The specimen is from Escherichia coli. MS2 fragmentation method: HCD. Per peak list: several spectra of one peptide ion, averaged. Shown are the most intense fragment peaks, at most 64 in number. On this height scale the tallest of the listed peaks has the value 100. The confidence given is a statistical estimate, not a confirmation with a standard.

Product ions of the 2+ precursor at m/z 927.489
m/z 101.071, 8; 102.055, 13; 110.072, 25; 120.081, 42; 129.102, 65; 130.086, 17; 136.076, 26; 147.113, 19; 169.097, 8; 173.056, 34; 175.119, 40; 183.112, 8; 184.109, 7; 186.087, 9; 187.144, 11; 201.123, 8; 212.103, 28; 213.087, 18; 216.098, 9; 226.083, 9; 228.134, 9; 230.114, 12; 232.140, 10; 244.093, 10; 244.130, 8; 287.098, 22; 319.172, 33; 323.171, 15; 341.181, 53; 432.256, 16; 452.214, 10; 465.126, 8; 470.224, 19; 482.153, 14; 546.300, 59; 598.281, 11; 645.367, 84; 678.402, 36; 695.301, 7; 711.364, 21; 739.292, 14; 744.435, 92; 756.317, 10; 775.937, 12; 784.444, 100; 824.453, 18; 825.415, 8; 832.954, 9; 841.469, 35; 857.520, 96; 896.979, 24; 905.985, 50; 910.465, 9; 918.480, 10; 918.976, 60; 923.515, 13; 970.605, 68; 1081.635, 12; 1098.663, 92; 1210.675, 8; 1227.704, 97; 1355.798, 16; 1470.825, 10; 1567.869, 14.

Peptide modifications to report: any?
Yes, it is modified: carbamylation on the N-terminus.

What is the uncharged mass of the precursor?
Neutral mass = 2 × (m/z − 1.00728) = 1852.963 Da.

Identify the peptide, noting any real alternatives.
{"[Carbamyl]-ENPDKEQLLVVNLSGR": "99%"}

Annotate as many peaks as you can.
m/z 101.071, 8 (Q immonium); 102.055, 13 (E immonium); 110.072, 25 (?); 120.081, 42 (?); 129.102, 65 (?); 130.086, 17 (?); 136.076, 26 (?); 147.113, 19 (?); 169.097, 8 (?); 173.056, 34 (b1); 175.119, 40 (y1); 183.112, 8 (int(LS-H2O)); 184.109, 7 (int(NP-CO)); 186.087, 9 (?); 187.144, 11 (?); 201.123, 8 (int(LS)); 212.103, 28 (int(NP)); 213.087, 18 (int(PD)); 216.098, 9 (?); 226.083, 9 (?); 228.134, 9 (int(NL)); 230.114, 12 (?); 232.140, 10 (y2); 244.093, 10 (?); 244.130, 8 (int(DK)); 287.098, 22 (b2); 319.172, 33 (y3); 323.171, 15 (?); 341.181, 53 (int(PDK)); 432.256, 16 (y4); 452.214, 10 (?); 465.126, 8 (?); 470.224, 19 (int(PDKE)); 482.153, 14 (b4-NH3); 546.300, 59 (y5); 598.281, 11 (int(PDKEQ)); 645.367, 84 (y6); 678.402, 36 (y12++); 695.301, 7 (?); 711.364, 21 (int(PDKEQL)); 739.292, 14 (b6-NH3); 744.435, 92 (y7); 756.317, 10 (b6); 775.937, 12 (y14-NH3++); 784.444, 100 (y14++); 824.453, 18 (?); 825.415, 8 (?); 832.954, 9 (y15-NH3++); 841.469, 35 (y15++); 857.520, 96 (y8); 896.979, 24 (?); 905.985, 50 (?); 910.465, 9 (?); 918.480, 10 (parent-H2O++); 918.976, 60 (parent-NH3++); 923.515, 13 (?); 970.605, 68 (y9); 1081.635, 12 (y10-NH3); 1098.663, 92 (y10); 1210.675, 8 (y11-NH3); 1227.704, 97 (y11); 1355.798, 16 (y12); 1470.825, 10 (y13); 1567.869, 14 (y14).